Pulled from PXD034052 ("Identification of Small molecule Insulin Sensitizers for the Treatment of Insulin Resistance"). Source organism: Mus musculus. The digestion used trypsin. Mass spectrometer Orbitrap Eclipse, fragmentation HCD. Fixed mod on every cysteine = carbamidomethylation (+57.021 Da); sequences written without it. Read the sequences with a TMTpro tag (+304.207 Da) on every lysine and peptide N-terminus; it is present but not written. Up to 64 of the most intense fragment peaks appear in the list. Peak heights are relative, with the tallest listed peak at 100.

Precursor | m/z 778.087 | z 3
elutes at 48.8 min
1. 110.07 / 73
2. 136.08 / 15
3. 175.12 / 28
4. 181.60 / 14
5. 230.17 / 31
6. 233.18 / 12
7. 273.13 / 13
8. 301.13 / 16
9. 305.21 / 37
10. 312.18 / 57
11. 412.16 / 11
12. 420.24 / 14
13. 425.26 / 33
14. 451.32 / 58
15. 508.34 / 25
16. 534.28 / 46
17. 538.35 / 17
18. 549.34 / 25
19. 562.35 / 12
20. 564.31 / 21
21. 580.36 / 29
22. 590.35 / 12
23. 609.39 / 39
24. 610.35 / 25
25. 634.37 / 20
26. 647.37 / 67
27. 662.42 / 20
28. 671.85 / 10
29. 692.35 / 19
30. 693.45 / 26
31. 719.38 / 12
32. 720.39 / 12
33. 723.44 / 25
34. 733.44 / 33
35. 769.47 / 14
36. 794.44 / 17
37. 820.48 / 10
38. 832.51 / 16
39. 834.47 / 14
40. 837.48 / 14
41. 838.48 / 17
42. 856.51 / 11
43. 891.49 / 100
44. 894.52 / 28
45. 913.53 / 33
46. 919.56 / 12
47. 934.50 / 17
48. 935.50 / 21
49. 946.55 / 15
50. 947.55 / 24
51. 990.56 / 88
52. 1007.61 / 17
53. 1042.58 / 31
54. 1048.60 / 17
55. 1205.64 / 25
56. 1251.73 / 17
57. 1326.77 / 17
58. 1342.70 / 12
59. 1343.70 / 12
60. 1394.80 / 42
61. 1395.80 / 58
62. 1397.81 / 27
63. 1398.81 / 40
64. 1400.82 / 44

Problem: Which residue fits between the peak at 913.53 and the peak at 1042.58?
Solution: Gap 129.05: glutamate (E), residue mass 129.04.

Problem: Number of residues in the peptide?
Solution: Residues: 15.

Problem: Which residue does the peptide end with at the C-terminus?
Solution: That is lysine (K).

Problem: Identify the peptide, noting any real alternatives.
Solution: GGDLMLVHYEGYLEK
Certainty: near certain

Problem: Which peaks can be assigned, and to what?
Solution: imm(H) at 110.07, imm(Y) at 136.08, internal HY-CO at 273.13, internal HY at 301.13, intact tag at 305.21, y4-NH3^2 at 420.24, y1 at 451.32, b3 at 534.28, y2-H2O at 562.35, b8^2 at 564.31, y2 at 580.36, b4 at 647.37, y8^2 at 671.85, y3 at 693.45, y4 at 856.51, b6 at 891.49, y5 at 913.53, b7 at 990.56, y6 at 1042.58, y7 at 1205.64, y8 at 1342.70, y8 M+1 at 1343.70

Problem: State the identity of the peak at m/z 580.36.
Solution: m/z 580.36 = y2; the last 2 residues (EK), charge 1+.

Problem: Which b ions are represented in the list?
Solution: b3, b4, b6, b7 and b8.

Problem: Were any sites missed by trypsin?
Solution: Zero missed sites.